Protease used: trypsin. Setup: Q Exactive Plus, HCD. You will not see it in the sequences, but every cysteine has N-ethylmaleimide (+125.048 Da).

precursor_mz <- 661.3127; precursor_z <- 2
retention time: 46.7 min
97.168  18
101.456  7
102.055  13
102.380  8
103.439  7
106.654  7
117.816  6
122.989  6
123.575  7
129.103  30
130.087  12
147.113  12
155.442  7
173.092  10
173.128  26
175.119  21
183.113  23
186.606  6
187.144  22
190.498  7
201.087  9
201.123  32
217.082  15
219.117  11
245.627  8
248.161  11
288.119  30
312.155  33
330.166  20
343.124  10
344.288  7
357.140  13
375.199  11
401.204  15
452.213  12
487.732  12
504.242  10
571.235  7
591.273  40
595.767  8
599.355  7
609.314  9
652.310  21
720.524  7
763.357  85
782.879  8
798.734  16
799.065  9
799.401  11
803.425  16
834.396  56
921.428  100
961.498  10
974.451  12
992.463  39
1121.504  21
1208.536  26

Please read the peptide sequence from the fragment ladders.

Precursor record: m/z 661.3127 | charge 2+ | neutral mass 1320.611 Da.

y series, read from the C-terminus, starting from water plus a proton (19.018):
y1 175.119: +156.101 = R
y3 375.199: +200.080 = a gap that may be A + E (this step gives no order)
y4 504.242: +129.043 = E
y5 591.273: +87.031 = S
y7 763.357: +172.084 = a gap that may be A + T (this step gives no order)
y8 834.396: +71.039 = A
y9 921.428: +87.032 = S
y10 992.463: +71.035 = A
y11 1121.504: +129.041 = E
y12 1208.536: +87.032 = S
From the final y ion to the whole peptide (MH+): 113.08 = L/I

b ions, from the N-terminus, starting at a proton (1.007):
b2 201.123: +200.116 = a gap that may be L/I + S, or T + V (this step gives no order)
b3 330.166: +129.043 = E
b4 401.204: +71.038 = A

Result: LSEASA[172.084 Da]SE[200.080 Da]R, incomplete where a mass is shown. L = Leu or Ile.

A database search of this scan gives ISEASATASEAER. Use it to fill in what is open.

- TA: calculated 172.085, observed 172.084
- AE: calculated 200.080, observed 200.080
Peptide mass: 1320.616 Da (calculated).

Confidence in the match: very strong
Fragment matches: {"102.06": "Imm-E", "173.09": "int(AT)", "173.13": "a2+", "175.12": "y1+", "183.11": "b2-H2O+", "201.09": "int(EA)", "201.12": "b2+", "217.08": "int(SE)", "288.12": "int(SEA)", "312.16": "b3-H2O+", "330.17": "b3+", "375.20": "y3+", "401.20": "b4+", "452.21": "y9-H2O++", "487.73": "y10-H2O++", "504.24": "y4+", "591.27": "y5+", "595.77": "y12-H2O++", "652.31": "prec-H2O++", "763.36": "y7+", "834.40": "y8+", "921.43": "y9+", "974.45": "y10-H2O+", "992.46": "y10+", "1121.50": "y11+", "1208.54": "y12+"}